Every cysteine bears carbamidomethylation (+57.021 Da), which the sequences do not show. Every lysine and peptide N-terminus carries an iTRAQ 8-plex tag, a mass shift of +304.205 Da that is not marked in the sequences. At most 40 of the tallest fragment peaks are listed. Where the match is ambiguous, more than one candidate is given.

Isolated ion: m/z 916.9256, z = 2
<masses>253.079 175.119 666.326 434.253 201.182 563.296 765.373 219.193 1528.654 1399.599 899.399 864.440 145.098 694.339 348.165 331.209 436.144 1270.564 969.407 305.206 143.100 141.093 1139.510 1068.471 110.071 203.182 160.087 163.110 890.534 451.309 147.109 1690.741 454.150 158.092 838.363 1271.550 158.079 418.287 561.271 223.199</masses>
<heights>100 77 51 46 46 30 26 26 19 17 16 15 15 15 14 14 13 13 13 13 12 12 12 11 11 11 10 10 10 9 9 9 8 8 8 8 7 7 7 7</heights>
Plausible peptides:
#1 EEMAVMGDTSTAMR (high)
PTMs: only the fixed ones
Molecular formula: C66[13C]7H125N20[15N]O27S3
Theoretical neutral mass: 1831.8421 Da
Cleavages seen: 8 of 13
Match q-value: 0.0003
Precursor neutral mass: 1831.837 Da
Assignments: {"y_1-17": 158.092, "y_1": 175.119, "b_1": 434.253, "b_2": 563.296, "y_6": 666.326, "b_3": 694.339, "b_4": 765.373, "y_8": 838.363, "b_5": 864.440, "y_9": 969.407, "y_10": 1068.471, "y_11": 1139.510, "y_12": 1270.564, "y_13": 1399.599}

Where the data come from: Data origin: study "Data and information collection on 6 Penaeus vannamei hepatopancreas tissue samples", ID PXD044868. Sampled organism(s): Penaeus vannamei. Experimental condition: material: hepatopancreas; treatment: white spot syndrome virus infection; time: 12 h post infection. enzyme=trypsin. Mass spectrometer: Q Exactive HF.